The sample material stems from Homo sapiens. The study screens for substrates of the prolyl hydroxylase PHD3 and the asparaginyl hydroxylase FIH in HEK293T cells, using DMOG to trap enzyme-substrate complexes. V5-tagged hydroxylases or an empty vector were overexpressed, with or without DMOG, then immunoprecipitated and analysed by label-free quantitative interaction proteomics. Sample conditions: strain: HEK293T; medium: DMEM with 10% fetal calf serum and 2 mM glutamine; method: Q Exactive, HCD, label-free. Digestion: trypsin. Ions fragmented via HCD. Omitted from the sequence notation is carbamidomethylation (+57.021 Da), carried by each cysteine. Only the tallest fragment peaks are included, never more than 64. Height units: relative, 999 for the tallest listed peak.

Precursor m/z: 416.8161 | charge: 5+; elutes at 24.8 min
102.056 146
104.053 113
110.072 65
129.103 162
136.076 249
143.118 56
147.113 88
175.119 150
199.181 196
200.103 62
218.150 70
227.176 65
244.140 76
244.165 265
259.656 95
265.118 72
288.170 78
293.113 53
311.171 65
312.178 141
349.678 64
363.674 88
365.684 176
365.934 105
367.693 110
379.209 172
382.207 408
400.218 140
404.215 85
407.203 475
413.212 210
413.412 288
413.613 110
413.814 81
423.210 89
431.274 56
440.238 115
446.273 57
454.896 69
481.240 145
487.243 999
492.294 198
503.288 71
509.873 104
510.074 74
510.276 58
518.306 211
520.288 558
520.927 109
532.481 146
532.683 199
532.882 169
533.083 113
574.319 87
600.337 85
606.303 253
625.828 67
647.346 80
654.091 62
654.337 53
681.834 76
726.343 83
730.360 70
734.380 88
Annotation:
m/z 147.113: y1
m/z 431.274: y3
m/z 518.306: y4
m/z 259.656: y4^2
m/z 647.346: y5
m/z 734.380: y6
m/z 367.693: y6^2
m/z 681.834: y11^2
m/z 454.896: y11^3
m/z 730.360: y12^2
m/z 487.243: y12^3
m/z 520.927: y13^3
m/z 244.140: b2
m/z 407.203: b3
m/z 520.288: b4
m/z 311.171: b5^2
m/z 129.103: y1-H2O
m/z 423.210: y7-H2O^2
m/z 379.209: a3
m/z 492.294: a4
m/z 413.212: prec-H2O^5
m/z 413.412: prec-NH3^5
m/z 726.343: internal-PVRDEE
m/z 102.056: Imm-E
m/z 136.076: Imm-Y
m/z 413.613: prec-NH3^5+i
m/z 413.814: prec-NH3^5+2i
Best match: RSYLTPVRDEESESQRK, probability 99%
Molecular formula: C86H142N28O32; Calculated mass: 2079.0345 Da; Mass error: +4.6 ppm; Share of listed intensity explained: 54%; Species: Homo sapiens; Order not fixed by the main ion series: R1-S2, V7-E11, Q15-R16